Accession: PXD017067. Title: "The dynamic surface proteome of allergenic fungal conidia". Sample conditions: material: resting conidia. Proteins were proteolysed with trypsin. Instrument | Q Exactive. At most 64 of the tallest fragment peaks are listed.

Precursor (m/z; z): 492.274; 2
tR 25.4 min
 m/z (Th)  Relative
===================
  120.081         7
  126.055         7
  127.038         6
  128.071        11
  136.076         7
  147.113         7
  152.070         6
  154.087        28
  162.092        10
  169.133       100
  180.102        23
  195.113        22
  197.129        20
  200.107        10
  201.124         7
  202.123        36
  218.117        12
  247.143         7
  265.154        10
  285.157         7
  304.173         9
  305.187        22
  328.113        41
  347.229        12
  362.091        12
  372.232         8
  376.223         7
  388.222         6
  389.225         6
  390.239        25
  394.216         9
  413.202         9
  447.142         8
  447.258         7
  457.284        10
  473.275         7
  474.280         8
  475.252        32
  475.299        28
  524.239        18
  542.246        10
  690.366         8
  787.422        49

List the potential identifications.
PVPDDITVK - 98%

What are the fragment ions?
y1 (147.11) | a2 (169.13) | b2 (197.13) | PDD internal (328.11) | y3 (347.23) | y7(2+) (394.22) | b5 (524.24) | PDDIT internal (542.25) | y6 (690.37) | y7 (787.42)

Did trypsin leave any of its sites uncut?
Count: 0.